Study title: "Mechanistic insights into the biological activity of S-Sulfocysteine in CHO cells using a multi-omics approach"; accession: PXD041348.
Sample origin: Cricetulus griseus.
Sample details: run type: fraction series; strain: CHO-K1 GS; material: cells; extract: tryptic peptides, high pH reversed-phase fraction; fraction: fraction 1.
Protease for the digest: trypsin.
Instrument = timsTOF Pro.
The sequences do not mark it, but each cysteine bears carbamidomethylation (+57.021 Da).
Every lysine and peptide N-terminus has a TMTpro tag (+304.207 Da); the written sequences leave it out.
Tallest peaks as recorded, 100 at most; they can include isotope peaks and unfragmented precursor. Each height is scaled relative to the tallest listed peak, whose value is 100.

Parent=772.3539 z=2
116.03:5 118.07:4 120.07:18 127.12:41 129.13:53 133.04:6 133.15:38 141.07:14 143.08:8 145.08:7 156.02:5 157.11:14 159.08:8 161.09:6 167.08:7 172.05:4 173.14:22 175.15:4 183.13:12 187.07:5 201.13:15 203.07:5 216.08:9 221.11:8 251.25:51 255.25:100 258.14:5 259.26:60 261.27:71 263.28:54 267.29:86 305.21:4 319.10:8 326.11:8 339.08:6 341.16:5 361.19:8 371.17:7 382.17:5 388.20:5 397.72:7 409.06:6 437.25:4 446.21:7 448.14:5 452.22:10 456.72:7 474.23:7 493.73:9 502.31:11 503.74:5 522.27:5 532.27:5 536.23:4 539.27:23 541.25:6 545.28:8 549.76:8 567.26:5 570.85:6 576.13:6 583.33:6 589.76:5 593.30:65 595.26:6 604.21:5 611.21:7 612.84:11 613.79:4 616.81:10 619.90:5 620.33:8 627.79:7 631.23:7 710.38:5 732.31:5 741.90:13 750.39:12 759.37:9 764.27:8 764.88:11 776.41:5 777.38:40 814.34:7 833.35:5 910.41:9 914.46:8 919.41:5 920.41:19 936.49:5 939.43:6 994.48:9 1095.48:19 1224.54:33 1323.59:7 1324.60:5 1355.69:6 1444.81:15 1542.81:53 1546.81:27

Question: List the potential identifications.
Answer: CQPSCTGEVTT - high

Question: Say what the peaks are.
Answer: y1 120.07 | tag reporter 127.12 | tag reporter 129.13 | imm C(cam) 133.04 | tag reporter 133.15 | y2 221.11 | cleaved tag 305.21 | a1 437.25 | b2 593.30 | b4-H2O 759.37 | b4 777.38 | b5-H2O 919.41 | b7 1095.48 | b8 1224.54 | b9 1323.59 | b9 M+1 1324.60